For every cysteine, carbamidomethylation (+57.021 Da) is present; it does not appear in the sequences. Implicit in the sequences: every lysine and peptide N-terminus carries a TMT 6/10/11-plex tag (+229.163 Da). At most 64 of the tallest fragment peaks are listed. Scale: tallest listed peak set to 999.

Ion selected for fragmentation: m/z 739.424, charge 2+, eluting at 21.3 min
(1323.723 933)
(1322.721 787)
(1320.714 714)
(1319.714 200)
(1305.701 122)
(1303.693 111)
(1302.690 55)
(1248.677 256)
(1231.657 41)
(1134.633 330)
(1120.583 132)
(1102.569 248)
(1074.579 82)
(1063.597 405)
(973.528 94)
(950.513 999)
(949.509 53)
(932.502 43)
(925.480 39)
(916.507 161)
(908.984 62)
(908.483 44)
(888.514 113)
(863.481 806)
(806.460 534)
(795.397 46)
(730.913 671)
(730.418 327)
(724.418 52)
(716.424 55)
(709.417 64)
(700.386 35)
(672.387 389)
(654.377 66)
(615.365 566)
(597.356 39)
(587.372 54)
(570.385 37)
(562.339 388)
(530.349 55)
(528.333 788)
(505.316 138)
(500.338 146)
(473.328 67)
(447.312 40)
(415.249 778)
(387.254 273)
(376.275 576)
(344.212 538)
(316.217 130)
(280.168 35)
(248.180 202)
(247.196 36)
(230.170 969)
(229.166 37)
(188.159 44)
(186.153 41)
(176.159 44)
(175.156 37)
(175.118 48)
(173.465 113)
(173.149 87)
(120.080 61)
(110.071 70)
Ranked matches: {"NALSGPFGEK": "near certain, 99%"}
Modifications: only the fixed ones | Molecular formula: C61[13C]8H110N14[15N]2O19 | Intensity explained: 69% | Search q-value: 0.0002 | Protein: NADH-ubiquinone oxidoreductase 78 kDa subunit, mitochondrial (CTHT_0005960, G0RYA1) | Location: 469-478 | Organism: Chaetomium thermophilum
Assignments: 376.275: y1 | 505.316: y2 | 562.339: y3 | 806.460: y5 | 863.481: y6 | 950.513: y7 | 1063.597: y8 | 1134.633: y9 | 344.212: b1 | 415.249: b2 | 528.333: b3 | 615.365: b4 | 672.387: b5 | 916.507: b7 | 973.528: b8 | 1102.569: b9 | 932.502: y7-H2O | 597.356: b4-H2O | 654.377: b5-H2O | 316.217: a1 | 387.254: a2 | 500.338: a3 | 587.372: a4 | 888.514: a7 | 1074.579: a9 | 730.418: prec-H2O 2+ | 730.913: prec-NH3 2+ | 120.080: F immonium | 230.170: intact tag

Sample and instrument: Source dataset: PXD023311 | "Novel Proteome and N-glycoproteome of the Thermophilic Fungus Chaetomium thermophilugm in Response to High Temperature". Origin (species): Thermochaetoides thermophila. Proteolytic enzyme: trypsin. Instrument: Q Exactive Plus, HCD.